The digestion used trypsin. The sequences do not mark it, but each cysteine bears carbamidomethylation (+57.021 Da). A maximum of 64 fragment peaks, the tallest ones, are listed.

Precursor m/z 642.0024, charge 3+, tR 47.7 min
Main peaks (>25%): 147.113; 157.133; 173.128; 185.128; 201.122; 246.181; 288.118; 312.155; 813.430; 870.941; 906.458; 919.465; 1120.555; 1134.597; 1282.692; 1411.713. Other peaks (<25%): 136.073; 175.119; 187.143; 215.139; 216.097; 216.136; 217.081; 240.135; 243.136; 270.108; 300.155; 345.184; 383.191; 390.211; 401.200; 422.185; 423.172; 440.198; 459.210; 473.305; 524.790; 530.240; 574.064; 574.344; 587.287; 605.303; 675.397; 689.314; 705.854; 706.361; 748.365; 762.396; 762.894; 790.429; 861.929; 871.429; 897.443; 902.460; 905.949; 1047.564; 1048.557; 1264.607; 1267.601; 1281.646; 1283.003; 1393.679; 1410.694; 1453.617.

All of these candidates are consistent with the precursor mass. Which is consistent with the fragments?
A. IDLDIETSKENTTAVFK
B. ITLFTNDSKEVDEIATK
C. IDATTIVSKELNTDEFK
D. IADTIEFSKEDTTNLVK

D. Series b and y, matched ions: 2 for A, 3 for B, 5 for C and 16 for D.

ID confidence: near certain
Fragment annotation:
y1	147.113
a2	157.133
b2	185.128
y2	246.181
internal ADT-H2O	270.108
internal ADT	288.118
b3	300.155
b4-H2O	383.191
b4	401.200
y4	473.305
y5	574.344
y6	675.397
y12++	705.854
y13++	762.396
y7	790.429
y15-NH3++	861.929
y16-NH3++	897.443
y8-NH3	902.460
y16++	905.949
y8	919.465
y9	1047.564
y10	1134.597
y11	1281.646
y12-NH3	1393.679
y12	1410.694